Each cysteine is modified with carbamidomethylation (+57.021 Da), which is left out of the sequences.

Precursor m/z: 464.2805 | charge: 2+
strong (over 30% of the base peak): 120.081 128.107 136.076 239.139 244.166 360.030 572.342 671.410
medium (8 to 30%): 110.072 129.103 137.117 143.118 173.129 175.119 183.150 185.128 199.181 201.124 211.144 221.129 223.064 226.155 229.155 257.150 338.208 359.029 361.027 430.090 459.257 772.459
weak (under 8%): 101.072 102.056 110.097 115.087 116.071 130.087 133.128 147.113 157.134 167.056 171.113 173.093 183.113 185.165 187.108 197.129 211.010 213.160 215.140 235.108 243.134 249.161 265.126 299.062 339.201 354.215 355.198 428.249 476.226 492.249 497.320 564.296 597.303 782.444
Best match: (+42.01)-LTVLSQPK
Match probability: 0.99
Elemental formula: C42H74N10O13
Cleavages seen: 6 of 7
Protein match: Immunoglobulin lambda-like polypeptide 1 (IGLL1, P15814)
Organism: Homo sapiens
Ion assignments:
mz,ion
101.072,Q immonium
128.107,a1
129.103,y1-H2O
130.087,y1-NH3
147.113,y1
173.129,TV-CO internal
183.113,TV-H2O internal
185.165,VL-CO internal
201.124,TV internal
213.160,VL internal
221.129,y4-H2O^2+
226.155,y2-H2O
229.155,a2
239.139,b2-H2O
244.166,y2
257.150,b2
338.208,b3-H2O
354.215,y3-H2O
355.198,y3-NH3
428.249,VLSQ internal
459.257,y4
572.342,y5
671.410,y6
772.459,y7

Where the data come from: The sample comes from Homo sapiens. Recorded for this sample: strain: SH-SY5Y; material: cells; genotype: tetracycline-inducible TrkA expression, induced; treatment: NGF, unstimulated control (SILAC mix); method: Q Exactive, triple SILAC labelling; extract: TrkA interactome pull-down; silac time points: 0, 5, 10 min. Dissociation method: HCD.